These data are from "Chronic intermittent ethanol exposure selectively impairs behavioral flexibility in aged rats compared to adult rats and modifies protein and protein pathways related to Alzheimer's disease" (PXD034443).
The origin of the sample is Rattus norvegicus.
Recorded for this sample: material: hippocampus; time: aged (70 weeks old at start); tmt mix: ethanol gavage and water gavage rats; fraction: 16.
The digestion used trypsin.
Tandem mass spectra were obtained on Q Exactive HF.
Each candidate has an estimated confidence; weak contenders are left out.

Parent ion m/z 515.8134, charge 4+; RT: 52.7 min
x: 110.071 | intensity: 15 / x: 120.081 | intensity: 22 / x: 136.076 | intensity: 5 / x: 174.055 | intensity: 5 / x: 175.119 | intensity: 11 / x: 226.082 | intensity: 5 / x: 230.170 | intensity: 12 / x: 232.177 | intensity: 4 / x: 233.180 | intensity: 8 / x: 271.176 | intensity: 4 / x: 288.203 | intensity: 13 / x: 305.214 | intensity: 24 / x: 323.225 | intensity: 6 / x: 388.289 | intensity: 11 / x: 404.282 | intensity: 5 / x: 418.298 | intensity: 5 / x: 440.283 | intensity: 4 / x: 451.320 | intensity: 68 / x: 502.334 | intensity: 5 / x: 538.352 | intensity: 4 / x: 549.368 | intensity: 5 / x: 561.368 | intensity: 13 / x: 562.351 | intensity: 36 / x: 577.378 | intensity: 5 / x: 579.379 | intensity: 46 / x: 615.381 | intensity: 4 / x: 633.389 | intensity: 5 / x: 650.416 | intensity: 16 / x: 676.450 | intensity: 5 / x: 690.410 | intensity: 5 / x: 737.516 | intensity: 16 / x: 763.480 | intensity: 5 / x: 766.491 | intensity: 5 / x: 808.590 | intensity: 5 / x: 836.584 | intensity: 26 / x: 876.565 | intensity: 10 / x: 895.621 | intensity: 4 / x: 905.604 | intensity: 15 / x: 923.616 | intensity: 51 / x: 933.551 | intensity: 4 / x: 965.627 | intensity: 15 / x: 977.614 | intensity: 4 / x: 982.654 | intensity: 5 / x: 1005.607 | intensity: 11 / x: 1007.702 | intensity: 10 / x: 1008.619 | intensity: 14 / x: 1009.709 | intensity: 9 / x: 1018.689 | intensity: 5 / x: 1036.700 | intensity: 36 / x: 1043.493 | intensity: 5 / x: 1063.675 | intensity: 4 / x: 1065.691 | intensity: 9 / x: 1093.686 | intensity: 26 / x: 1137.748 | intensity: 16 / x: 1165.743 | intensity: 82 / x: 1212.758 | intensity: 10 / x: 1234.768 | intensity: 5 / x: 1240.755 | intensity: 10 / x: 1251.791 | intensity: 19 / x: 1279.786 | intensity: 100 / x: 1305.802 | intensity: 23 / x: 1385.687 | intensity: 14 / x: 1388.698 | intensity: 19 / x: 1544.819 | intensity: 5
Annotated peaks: 451.320 is y1, 579.379 is y2, 650.416 is y3, 737.516 is b1, 836.584 is b2, 923.616 is b3, 1036.700 is b4, 1165.743 is b5, 1279.786 is b6, 561.368 is y2-H2O, 562.351 is y2-NH3, 633.389 is y3-NH3, 905.604 is b3-H2O, 1018.689 is b4-H2O, 808.590 is a2, 895.621 is a3, 1137.748 is a5, 1251.791 is a6, 305.214 is whole tag
Peptide matches: {"(tmtpro)-K(tmtpro)VSLENMAQK(tmtpro)": "99%"}
Monoisotopic mass: 2059.2281 Da
Precursor error: -1.8 ppm
Matched intensity: 60%
Cleavages seen: 9 of 9
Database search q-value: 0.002
Neutral mass: 2059.224 Da
Residues the ladder does not order: none